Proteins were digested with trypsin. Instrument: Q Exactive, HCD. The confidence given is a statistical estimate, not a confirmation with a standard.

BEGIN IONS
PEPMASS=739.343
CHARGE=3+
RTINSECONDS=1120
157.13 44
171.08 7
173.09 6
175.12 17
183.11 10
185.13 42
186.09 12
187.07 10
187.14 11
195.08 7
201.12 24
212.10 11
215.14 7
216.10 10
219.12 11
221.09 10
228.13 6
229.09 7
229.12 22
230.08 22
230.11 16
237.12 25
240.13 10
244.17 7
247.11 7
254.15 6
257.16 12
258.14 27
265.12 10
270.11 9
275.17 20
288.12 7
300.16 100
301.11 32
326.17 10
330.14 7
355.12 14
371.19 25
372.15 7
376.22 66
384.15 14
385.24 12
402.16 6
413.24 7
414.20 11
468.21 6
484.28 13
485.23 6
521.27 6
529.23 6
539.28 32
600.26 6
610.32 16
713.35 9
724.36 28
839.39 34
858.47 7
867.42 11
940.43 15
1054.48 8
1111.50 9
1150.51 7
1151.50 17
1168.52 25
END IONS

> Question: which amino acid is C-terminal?
Lysine (K).

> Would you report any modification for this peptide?
No, there is none to report.

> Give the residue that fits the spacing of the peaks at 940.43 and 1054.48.
It works out to 114.05, which fits asparagine (N) (residue mass 114.04).

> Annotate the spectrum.
275.17 y2 +QK
376.22 y3 +T
539.28 y4 +Y
610.32 y5 +A
724.36 y6 +N
839.39 y7 +D
940.43 y8 +T
1054.48 y9 +N
1111.50 y10 +G
1168.52 y11 +G
185.13 b2 +IA
300.16 b3 +D
413.24 b4 +L
484.28 b5 +A
713.35 b7 +ND
257.16 y2-H2O
258.14 y2-NH3
521.27 y4-H2O
1150.51 y11-H2O
1151.50 y11-NH3
867.42 b9-H2O
157.13 a2
385.24 a4
173.09 internal AT
186.09 internal AN
187.07 internal AD
201.12 internal DL-CO
212.10 internal TQ-H2O
216.10 internal NT
221.09 internal YG
229.09 internal GGN
229.12 internal DL
230.08 internal ND
230.11 internal TQ
237.12 internal TY-CO
247.11 internal TY-H2O
265.12 internal TY
270.11 internal DAT-H2O
288.12 internal DAT
301.11 internal AND
330.14 internal GGNT
371.19 internal ADLA
372.15 internal ANDA
402.16 internal NDAT
414.20 internal DLAN

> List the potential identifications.
IADLANDATYGGNTDNAYTQK - 0.99

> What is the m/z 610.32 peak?
The peak at m/z 610.32 is y5: the last 5 residues (AYTQK), charge 1+.

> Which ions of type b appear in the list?
b2, b3, b4, b5 and b7.